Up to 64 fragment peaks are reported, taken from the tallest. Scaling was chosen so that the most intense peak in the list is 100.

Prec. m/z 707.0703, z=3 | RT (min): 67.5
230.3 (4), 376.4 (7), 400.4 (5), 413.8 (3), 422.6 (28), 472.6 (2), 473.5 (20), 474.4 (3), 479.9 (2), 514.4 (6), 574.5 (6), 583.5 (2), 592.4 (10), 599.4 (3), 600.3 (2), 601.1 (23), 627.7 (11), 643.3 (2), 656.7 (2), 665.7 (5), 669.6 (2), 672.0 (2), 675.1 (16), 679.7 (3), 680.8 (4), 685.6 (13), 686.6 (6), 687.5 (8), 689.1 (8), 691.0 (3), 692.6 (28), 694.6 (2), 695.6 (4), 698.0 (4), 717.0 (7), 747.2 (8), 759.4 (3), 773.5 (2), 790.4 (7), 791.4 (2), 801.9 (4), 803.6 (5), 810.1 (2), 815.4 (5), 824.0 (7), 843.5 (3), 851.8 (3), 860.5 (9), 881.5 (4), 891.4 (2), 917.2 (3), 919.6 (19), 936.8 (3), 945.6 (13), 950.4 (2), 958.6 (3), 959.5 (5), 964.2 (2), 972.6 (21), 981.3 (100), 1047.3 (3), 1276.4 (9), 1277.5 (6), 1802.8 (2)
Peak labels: y1 +K[TMT6plex] = 376.4, y2 +P = 473.5, y3 +T = 574.5, y4 +L = 687.5, y5++ +R = 422.6, y6 +D = 958.6, y6++ = 479.9, y8++ +QN = 601.1, y9++ +E = 665.7, y10++ +Y = 747.2, y11++ +I = 803.6, y12++ +N = 860.5, y13++ +L = 917.2, b2 +[TMT6plex]-GL = 400.4, b3 +N = 514.4, b6 +IYE = 919.6, b10++ = 717.0, b12++ +LT = 824.0, y4-H2O = 669.6, y2 M+1 = 474.4
Peptide: [TMT6plex]-GLNIYEQNDRLTPK[TMT6plex] 0.99
PTMs: a TMT 6/10/11-plex tag on the N-terminus and a TMT 6/10/11-plex tag on K14
Formula: C88[13C]8H157N23[15N]2O28
Monoisotopic mass: 2118.1839 Da
Precursor error: +2.4 ppm
Explained intensity: 34%
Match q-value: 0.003
Organism: Homo sapiens
Neutral mass: 2118.189 Da
Termini: one end was not made by the enzyme
Residues whose order the peaks leave open: Q7-N8

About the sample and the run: Origin (species): Homo sapiens. Sample conditions: run type: fraction series; material: hiPSC-derived pancreatic endocrine cells and adult pancreatic islets (mixed in TMT pool); extract: basic pH reversed-phase peptide fraction. The protein sample was treated with trypsin for digestion. The peptide ions were fragmented by CID; the mass spectrometer was Orbitrap Fusion. Fragment tolerance: 0.5 m/z.